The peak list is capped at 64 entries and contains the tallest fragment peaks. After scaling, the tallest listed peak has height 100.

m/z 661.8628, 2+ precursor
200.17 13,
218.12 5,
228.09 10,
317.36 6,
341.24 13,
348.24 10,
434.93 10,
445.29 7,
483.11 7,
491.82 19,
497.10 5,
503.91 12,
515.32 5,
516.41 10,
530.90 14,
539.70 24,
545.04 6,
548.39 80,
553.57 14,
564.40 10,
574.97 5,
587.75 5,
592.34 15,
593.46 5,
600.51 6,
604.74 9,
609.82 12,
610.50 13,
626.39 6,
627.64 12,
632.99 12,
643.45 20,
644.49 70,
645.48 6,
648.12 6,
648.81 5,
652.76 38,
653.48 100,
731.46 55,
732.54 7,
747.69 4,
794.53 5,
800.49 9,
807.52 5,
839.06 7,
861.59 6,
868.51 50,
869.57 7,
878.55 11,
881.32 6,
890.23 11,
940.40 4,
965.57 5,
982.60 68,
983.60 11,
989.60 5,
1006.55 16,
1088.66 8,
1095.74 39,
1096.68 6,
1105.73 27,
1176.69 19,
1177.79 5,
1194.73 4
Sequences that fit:
  NIINHSQAGAVAK	firm
Elemental formula: C56H95N19O18
Monoisotopic mass: 1321.7102 Da
Precursor error: +0.6 ppm
Intensity explained: 68%
Backbone bonds with an ion: 10 of 12
Precursor neutral mass: 1321.711 Da
Order taken from the database: N1-I2, G9-A10
Ion assignments:
200.17 13 a2 or y2-H2O,
218.12 5 y2,
228.09 10 b2,
317.36 6 y3,
341.24 13 b3,
348.24 10 none,
434.93 10 y9(2+),
445.29 7 y5,
483.11 7 none,
491.82 19 y10(2+),
497.10 5 none,
503.91 12 b10(2+),
515.32 5 none,
516.41 10 y6,
530.90 14 none,
539.70 24 none,
545.04 6 none,
548.39 80 y11(2+),
553.57 14 b11(2+),
564.40 10 a5,
574.97 5 none,
587.75 5 none,
592.34 15 b5,
593.46 5 b5 iso1,
600.51 6 none,
604.74 9 none,
609.82 12 none,
610.50 13 none,
626.39 6 y7-H2O,
627.64 12 none,
632.99 12 none,
643.45 20 none,
644.49 70 y7,
645.48 6 y7 iso1,
648.12 6 none,
648.81 5 none,
652.76 38 parent-H2O(2+),
653.48 100 none,
731.46 55 y8,
732.54 7 y8 iso1,
747.69 4 none,
794.53 5 none,
800.49 9 none,
807.52 5 b7,
839.06 7 none,
861.59 6 b8-NH3,
868.51 50 y9,
869.57 7 y9 iso1,
878.55 11 b8,
881.32 6 none,
890.23 11 none,
940.40 4 none,
965.57 5 y10-NH3,
982.60 68 y10,
983.60 11 y10 iso1,
989.60 5 b10-NH3,
1006.55 16 b10,
1088.66 8 b11-NH3,
1095.74 39 y11,
1096.68 6 y11 iso1,
1105.73 27 b11,
1176.69 19 b12,
1177.79 5 b12 iso1,
1194.73 4 none

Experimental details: In terms of species, the sample is from Staphylococcus aureus subsp. aureus str. Newman. Digest: trypsin. MS/MS fragmentation: CID. MS2 resolution: low (0.5 m/z tolerance).